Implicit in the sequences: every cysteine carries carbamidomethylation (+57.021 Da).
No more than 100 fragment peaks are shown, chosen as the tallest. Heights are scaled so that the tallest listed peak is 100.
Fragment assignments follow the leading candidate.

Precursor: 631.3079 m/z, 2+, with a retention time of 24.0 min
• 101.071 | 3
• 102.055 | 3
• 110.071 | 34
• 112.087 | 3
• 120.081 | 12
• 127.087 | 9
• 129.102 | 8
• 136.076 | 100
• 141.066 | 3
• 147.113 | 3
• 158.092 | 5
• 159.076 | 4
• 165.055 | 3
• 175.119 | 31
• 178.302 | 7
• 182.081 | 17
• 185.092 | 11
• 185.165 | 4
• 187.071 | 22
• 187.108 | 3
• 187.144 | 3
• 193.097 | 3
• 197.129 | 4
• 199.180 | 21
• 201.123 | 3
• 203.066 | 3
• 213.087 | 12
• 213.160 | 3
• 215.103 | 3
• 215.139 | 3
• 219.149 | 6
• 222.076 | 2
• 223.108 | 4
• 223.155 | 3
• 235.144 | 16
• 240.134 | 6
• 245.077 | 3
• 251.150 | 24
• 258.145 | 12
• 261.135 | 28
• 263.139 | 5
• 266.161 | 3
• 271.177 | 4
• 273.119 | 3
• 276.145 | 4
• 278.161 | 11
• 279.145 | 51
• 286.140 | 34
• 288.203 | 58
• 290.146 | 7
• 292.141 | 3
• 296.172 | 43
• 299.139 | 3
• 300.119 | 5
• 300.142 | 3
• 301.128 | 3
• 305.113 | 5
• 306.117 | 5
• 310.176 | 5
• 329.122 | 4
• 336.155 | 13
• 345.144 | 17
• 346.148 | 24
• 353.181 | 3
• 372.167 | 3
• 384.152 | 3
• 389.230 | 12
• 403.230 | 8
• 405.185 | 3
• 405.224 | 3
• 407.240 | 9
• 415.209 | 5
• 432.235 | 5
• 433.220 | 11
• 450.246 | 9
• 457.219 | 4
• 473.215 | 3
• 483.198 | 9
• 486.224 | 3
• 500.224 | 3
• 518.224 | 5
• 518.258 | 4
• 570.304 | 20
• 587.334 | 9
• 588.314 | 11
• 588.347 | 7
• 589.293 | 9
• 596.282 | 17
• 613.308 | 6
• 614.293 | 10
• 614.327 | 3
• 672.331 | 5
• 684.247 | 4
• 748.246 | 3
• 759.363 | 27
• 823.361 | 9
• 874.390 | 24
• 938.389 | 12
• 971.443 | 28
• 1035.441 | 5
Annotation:
175.119: y1 +R
288.203: y2 +I
403.230: y3 +D
518.258: y4 +D
589.293: y5 +A
823.361: y7 +SM(ox)
938.389: y8 +D
1035.441: y9 +P
518.224: y9(2+)
158.092: y1-NH3
271.177: y2-NH3
672.331: y6-CH4SO
759.363: y7-CH4SO
874.390: y8-CH4SO
971.443: y9-CH4SO
486.224: y9-CH4SO(2+)
199.180: a2
112.087: Imm-R-NH3
Proposed sequence: LIPDSM(ox)ADDIR
Assignment confidence: 99%
Mods: oxidation on M6 | Precursor mass error: -0.6 ppm | Intensity explained: 24% | Cleavages seen: 8 of 10 | Stretches of unproven order: S5-M6

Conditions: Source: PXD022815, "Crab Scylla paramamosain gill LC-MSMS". Sample from Scylla paramamosain. The digestion used trypsin. Acquired on Orbitrap Fusion Lumos with HCD.